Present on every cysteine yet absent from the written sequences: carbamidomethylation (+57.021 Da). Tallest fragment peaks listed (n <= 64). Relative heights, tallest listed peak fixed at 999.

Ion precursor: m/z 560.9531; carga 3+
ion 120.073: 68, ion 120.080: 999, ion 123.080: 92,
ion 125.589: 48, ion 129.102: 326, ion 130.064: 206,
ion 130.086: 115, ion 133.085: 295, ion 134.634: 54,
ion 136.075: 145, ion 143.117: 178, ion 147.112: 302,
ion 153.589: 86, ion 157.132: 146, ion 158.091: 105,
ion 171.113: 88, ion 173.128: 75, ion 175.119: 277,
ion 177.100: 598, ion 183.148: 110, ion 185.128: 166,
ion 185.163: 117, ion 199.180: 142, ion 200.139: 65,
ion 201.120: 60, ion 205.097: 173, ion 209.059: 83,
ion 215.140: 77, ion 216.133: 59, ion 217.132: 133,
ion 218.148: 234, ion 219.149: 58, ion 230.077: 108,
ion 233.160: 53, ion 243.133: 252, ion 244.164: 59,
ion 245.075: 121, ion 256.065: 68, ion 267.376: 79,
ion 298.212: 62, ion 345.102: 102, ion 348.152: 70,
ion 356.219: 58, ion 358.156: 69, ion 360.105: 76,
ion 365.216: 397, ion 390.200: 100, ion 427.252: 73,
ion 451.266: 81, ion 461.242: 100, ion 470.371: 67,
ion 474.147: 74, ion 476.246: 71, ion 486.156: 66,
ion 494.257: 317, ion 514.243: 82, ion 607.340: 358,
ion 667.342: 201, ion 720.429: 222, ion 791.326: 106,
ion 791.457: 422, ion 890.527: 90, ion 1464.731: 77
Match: GFNDDELVALIEFAK
Probability correct: 0.99
Alternative assignments: n/a
PTMs: none | Formula: C77H117N17O25 | Theoretical neutral mass: 1679.8407 Da | Cleavages seen: 9 of 14 | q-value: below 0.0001 | From protein: GTP 3',8-cyclase (moaA, A0A0K2GA69) | Species: Nitrospira moscoviensis
Ion assignments: [(120.080, "imm F"), (129.102, "y1-H2O"), (130.086, "y1-NH3"), (143.117, "internal VA-CO"), (147.112, "y1"), (157.132, "internal AL-CO"), (171.113, "internal VA"), (177.100, "a2"), (185.128, "internal AL"), (200.139, "y2-H2O"), (201.120, "y2-NH3"), (205.097, "b2"), (218.148, "y2"), (219.149, "y2 iso1"), (230.077, "internal ND"), (243.133, "internal EL"), (245.075, "internal DE"), (298.212, "internal ALI"), (345.102, "internal NDD"), (348.152, "internal EFA"), (358.156, "internal DEL"), (365.216, "y3"), (390.200, "internal IEF"), (427.252, "internal ALIE"), (476.246, "y4-H2O"), (494.257, "y4"), (607.340, "y5"), (720.429, "y6"), (791.457, "y7"), (890.527, "y8")]

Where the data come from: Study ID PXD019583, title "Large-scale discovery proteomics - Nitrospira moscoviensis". The sample comes from Nitrospira moscoviensis. The sample: run type: fraction series; strain: M-1; genome: NZ_CP011801.1; material: cells; medium: NOB mineral salts medium with nitrite; setting: membrane bioreactor, steady state; extract: soluble protein fraction, high pH reversed-phase fractionated; fraction: high pH fraction 8. The digest was prepared with trypsin. Instrument = Q Exactive.